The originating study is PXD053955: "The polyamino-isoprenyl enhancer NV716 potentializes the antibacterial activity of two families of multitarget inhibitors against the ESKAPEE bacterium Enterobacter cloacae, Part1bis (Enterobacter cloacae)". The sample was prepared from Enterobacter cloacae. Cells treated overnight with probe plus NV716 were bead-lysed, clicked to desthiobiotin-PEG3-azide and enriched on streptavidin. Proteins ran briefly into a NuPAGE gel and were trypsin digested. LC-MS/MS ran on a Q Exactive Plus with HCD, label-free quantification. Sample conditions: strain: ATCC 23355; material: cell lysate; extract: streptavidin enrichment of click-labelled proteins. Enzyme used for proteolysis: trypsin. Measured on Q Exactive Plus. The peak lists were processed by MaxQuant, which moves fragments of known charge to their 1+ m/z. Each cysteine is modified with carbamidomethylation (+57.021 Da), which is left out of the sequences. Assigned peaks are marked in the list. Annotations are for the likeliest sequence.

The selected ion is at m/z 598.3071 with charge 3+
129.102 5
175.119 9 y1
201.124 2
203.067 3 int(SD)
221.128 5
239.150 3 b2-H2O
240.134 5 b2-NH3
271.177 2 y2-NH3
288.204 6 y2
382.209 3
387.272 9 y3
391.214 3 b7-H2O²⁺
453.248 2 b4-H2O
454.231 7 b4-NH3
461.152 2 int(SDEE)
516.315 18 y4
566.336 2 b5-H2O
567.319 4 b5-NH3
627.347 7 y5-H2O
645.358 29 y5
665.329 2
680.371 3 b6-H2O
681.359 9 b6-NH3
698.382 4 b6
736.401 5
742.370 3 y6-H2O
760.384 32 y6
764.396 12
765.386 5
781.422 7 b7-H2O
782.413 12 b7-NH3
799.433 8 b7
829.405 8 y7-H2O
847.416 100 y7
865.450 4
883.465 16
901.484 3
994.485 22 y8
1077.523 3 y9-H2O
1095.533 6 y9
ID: QKVDLNTFSDEEVLR - confident, 99%
Formula: C77H125N21O28; Monoisotopic mass: 1791.9003 Da; Bond coverage: 9 of 14; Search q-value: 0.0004; Order not fixed by the main ion series: Q1-N6